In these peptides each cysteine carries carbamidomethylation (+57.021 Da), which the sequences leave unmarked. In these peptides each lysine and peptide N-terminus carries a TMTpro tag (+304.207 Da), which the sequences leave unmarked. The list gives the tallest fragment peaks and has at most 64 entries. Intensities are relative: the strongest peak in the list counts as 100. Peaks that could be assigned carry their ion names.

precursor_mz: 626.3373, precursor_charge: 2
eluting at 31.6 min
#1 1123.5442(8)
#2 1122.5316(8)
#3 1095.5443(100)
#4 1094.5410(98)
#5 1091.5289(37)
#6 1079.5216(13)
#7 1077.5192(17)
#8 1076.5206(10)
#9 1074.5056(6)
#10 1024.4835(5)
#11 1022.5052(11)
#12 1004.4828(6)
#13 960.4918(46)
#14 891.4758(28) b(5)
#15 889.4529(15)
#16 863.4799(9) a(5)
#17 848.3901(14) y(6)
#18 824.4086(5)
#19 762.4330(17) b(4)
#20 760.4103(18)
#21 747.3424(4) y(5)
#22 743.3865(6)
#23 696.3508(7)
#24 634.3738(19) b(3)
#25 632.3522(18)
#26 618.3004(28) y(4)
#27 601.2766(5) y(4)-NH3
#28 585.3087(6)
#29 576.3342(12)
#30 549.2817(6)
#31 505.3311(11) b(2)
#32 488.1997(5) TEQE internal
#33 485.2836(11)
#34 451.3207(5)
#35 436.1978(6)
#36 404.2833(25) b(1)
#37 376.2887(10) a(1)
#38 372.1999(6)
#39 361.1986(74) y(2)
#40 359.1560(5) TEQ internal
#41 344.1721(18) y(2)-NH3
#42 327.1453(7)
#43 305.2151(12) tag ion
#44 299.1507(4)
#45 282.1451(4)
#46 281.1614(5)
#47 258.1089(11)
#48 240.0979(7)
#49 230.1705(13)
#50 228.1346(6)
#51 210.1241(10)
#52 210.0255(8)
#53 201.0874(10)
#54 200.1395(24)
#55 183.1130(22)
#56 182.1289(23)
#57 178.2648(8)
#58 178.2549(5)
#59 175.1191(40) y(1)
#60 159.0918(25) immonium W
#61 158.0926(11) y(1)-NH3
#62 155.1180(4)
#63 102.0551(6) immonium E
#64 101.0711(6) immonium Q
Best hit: VTEQEWR
Estimated probability: 99%
Molecular formula: C49[13C]7H87N13[15N]2O17; Species: Mus musculus; Precursor neutral mass: 1250.660 Da; Stretches of unproven order: none

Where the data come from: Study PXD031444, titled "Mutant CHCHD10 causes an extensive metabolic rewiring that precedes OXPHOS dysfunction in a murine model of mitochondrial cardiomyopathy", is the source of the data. The origin of the sample is Mus musculus. Experimental condition: material: heart. Digest: trypsin. Mass spectrometer: Orbitrap Fusion Lumos. Fragmentation method: HCD.